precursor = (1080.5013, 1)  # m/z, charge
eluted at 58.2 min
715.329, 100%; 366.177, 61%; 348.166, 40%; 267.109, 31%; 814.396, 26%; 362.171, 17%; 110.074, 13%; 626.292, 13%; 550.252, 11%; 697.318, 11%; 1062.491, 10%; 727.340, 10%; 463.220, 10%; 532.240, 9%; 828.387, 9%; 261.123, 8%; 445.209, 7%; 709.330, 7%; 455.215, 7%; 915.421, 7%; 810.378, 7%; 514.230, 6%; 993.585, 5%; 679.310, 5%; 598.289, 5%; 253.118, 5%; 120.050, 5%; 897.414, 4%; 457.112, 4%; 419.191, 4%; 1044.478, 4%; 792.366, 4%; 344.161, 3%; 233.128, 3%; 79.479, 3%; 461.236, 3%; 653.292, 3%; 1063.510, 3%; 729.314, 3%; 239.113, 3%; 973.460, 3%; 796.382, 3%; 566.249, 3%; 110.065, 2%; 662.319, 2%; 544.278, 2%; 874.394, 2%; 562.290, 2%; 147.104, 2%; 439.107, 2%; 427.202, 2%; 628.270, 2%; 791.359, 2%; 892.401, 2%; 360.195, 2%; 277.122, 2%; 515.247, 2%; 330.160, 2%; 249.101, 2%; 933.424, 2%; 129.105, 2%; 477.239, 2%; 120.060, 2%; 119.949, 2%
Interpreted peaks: internal PY-28 at 233.13, a2 at 239.11, y2 at 253.12, internal PY at 261.12, b2 at 267.11, internal PYT-18 at 344.16, internal PYT at 362.17, b3 at 366.18, y4 at 455.22, internal VPYT at 461.24, internal PYTT at 463.22, internal PYTTS at 550.25, b5 at 626.29, y6-18 at 697.32, b6-18 at 709.33, y6 at 715.33, b6 at 727.34, y7-18 at 796.38, b7-18 at 810.38, y7 at 814.40, b7 at 828.39, b8-18 at 897.41, b8 at 915.42, parent-18 at 1062.49
Top hit: HEVPYTTSF, probability 99%
Calculated monoisotopic mass: 1079.4924 Da
Explained intensity: 68%
Cleavages seen: 6 of 8
Protein match: Serine/threonine-protein kinase Nek9 (NEK9, Q8TD19)
Organism: Homo sapiens
Measured neutral mass: 1079.494 Da
Residues the ladder does not order: H1-E2, P4-Y5

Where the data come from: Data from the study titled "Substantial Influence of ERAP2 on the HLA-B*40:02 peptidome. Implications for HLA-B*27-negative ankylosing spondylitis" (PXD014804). Organism: Homo sapiens. Experimental condition: strain: HMy2.C1R transfected with HLA-B*40:02; material: B lymphoblastoid cells; extract: HLA class I-bound peptides (W6/32 immunoaffinity, acid elution). These peptides were analyzed without prior protease digestion. Fragmentation by HCD; spectra measured on Q Exactive.